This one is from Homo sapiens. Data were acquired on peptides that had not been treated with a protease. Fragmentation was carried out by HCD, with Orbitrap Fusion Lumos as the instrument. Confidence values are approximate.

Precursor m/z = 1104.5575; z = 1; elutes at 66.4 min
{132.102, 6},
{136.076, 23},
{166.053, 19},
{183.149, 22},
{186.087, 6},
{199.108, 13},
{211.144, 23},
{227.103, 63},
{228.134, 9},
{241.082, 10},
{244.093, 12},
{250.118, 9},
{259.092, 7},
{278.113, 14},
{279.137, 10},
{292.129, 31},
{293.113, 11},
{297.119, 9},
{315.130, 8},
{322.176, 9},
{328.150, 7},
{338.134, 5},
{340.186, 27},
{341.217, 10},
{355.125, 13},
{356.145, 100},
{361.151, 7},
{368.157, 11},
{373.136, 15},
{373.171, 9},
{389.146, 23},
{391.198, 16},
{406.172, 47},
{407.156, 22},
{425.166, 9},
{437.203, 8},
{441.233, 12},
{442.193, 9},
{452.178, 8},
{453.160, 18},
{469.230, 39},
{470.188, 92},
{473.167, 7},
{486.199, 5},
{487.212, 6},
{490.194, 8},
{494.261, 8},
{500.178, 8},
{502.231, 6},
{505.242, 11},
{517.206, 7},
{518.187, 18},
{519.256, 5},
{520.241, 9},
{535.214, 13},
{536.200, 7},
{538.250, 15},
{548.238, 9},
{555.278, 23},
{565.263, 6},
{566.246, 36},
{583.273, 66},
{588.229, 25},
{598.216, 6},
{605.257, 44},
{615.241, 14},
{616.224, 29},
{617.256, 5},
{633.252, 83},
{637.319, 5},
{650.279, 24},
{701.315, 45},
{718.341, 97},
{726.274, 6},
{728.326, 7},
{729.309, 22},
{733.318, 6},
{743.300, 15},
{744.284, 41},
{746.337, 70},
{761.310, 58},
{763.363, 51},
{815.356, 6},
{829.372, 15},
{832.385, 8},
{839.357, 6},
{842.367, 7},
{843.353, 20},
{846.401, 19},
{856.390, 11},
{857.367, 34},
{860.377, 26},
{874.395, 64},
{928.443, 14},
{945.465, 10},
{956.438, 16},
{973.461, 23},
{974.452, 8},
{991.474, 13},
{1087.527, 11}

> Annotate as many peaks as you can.
132.102: y1
136.076: imm. Y
183.149: a2
211.144: b2
338.134: internal PEE-H2O
340.186: b3
341.217: y3-H2O
355.125: internal EEN-H2O
356.145: internal PEE
373.136: internal EEN
389.146: internal ENY-H2O
391.198: internal YQV
406.172: internal NYQ
407.156: internal ENY
441.233: a4
469.230: b4
470.188: internal PEEN
505.242: internal NYQV
535.214: internal ENYQ
536.200: internal EENY
555.278: a5
565.263: b5-H2O
566.246: b5-NH3
583.273: b5
633.252: internal PEENY
718.341: a6
728.326: b6-H2O
729.309: b6-NH3
746.337: b6
761.310: internal PEENYQ
846.401: a7
856.390: b7-H2O
857.367: b7-NH3
874.395: b7
945.465: a8
956.438: b8-NH3
973.461: b8
974.452: y8-NH3
991.474: y8
1087.527: precursor-NH3

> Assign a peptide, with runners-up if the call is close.
LPEENYQVL (firm, 99%)

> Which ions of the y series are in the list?
y1 and y8.

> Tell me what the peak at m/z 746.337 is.
The signal at m/z 746.337 is annotated b6: the first 6 residues (LPEENY), charge 1+.

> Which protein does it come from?
Rho GTPase-activating protein 1 (ARHGAP1, Q07960), residues 360 to 368.

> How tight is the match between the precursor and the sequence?
The expected m/z is 1104.5572, making the error +0.3 ppm.